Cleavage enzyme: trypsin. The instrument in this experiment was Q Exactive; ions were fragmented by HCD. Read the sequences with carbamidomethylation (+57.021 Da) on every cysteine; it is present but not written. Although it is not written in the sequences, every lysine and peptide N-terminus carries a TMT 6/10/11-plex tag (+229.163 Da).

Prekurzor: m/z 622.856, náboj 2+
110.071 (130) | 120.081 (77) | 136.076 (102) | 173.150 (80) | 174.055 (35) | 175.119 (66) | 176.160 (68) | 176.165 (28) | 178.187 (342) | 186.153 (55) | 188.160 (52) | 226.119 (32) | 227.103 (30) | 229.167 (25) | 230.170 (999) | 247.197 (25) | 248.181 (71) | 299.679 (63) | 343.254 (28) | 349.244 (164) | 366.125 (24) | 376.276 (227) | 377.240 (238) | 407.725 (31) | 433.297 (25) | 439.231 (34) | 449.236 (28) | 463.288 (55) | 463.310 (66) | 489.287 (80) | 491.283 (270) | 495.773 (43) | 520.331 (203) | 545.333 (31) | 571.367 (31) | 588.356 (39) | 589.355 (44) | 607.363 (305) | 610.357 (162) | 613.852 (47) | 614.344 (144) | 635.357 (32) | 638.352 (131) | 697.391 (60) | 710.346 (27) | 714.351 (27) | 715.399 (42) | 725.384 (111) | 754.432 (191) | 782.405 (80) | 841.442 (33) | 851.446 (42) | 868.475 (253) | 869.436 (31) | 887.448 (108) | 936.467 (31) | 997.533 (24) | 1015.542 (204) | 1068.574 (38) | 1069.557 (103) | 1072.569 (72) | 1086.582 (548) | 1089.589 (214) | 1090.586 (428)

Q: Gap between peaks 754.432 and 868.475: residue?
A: The spacing of 114.043 matches asparagine (N), whose residue mass is 114.043.

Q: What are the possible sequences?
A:
#1 FNFSGSK (prob. 0.99)

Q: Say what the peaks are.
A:
ion	m/z
y1	376.276
y2	463.310
y3	520.331
y4	607.363
y5	754.432
y6	868.475
b1	377.240
b2	491.283
b3	638.352
b4	725.384
b5	782.405
b6	869.436
y4-H2O	589.355
y6-NH3	851.446
a1	349.244
a2	463.288
a3	610.357
a4	697.391
a6	841.442
p-H2O++	613.852
p-NH3++	614.344
Imm-F	120.081
cleaved tag	230.170